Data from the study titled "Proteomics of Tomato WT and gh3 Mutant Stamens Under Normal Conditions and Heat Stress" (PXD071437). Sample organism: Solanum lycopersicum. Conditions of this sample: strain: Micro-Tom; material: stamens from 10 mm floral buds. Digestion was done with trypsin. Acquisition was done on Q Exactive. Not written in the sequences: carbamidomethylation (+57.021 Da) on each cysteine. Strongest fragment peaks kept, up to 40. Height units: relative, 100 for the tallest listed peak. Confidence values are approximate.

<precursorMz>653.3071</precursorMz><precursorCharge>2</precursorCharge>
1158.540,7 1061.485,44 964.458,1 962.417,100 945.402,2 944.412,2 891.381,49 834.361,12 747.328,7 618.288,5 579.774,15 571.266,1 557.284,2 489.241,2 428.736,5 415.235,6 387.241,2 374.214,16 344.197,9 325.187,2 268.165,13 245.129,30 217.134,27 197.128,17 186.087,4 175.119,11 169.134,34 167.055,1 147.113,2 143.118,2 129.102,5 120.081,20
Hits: {"FPVAGSEEDAQR": "99%"}
Formula: C55H84N16O21
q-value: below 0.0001
From protein: E1 ubiquitin-activating enzyme (LOC101253520, A0A3Q7I083)
Protein's organism: Solanum lycopersicum
Residues whose order the peaks leave open: A10-Q11
Fragment annotation:
120.081 → imm F
169.134 → int(PV-CO)
175.119 → y1
197.128 → int(PV)
217.134 → a2
245.129 → b2
268.165 → int(PVA)
325.187 → int(PVAG)
344.197 → b3
374.214 → y3
387.241 → a4
415.235 → b4
489.241 → y4
579.774 → y11(2+)
618.288 → y5
747.328 → y6
834.361 → y7
891.381 → y8
944.412 → y9-H2O
962.417 → y9
1061.485 → y10
1158.540 → y11